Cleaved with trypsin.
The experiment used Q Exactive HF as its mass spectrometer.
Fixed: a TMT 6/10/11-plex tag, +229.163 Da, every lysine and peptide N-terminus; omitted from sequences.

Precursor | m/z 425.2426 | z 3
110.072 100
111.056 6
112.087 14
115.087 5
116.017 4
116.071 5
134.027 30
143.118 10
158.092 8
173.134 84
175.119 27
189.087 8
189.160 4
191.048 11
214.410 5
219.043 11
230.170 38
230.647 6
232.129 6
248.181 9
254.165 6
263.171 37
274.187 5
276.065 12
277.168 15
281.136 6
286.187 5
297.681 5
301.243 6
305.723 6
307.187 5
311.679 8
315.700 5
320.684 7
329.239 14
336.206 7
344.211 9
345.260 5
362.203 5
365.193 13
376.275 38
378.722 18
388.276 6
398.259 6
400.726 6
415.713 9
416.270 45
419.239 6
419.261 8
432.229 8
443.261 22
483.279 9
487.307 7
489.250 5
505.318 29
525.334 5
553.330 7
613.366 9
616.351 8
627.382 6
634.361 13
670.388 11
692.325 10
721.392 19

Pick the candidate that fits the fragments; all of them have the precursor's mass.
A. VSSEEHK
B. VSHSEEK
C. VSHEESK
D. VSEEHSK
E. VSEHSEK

B, which is VSHSEEK.

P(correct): 99%
Peak labels: 376.28 = y1 +K; 505.32 = y2 +E; 634.36 = y3 +E; 721.39 = y4 +S; 329.24 = b1 +V; 416.27 = b2 +S; 553.33 = b3 +H; 277.17 = b3^2; 320.68 = b4^2 +S; 487.31 = y2-H2O; 616.35 = y3-H2O; 398.26 = b2-H2O; 311.68 = b4-H2O^2; 301.24 = a1; 388.28 = a2; 525.33 = a3; 419.24 = prec-H2O^3; 110.07 = Imm-H; 230.17 = cleaved tag